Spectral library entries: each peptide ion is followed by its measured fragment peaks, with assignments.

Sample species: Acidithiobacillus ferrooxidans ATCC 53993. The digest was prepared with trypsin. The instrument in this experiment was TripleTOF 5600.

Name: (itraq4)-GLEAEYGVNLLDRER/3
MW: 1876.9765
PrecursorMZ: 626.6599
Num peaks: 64
110.074 45
120.083 40
136.077 29 imm(Y)
145.112 55
174.138 24 a1
175.120 60 y1
202.132 30 b1
211.126 24
216.183 22
246.157 40
287.210 59
291.217 64
314.188 29
315.208 59
342.178 29
373.253 29
388.218 25
400.226 23
403.185 27
416.254 26
443.234 31 y3-NH3
444.256 72 b3
458.273 24
460.256 37 y3
487.267 26
488.270 26
499.263 75
502.266 21
515.287 73 b4
534.291 31
557.325 29
558.292 29
584.303 32
619.314 24
629.356 29
644.331 84 b5
646.327 50
648.312 33
671.346 52 y5-NH3
689.357 29
741.376 22
745.384 74
759.398 27
784.408 28
790.421 22
801.403 22
801.456 21 y6
806.376 34
824.333 31
851.380 27
864.412 66 b7
882.451 47
898.470 49 y7-NH3
915.479 26
937.454 29
963.492 27 b8
1008.454 98
1054.551 32 y9-NH3
1107.527 98
1233.645 24
1433.695 26
1675.882 24
1733.858 49
1876.900 100
Assignment confidence: high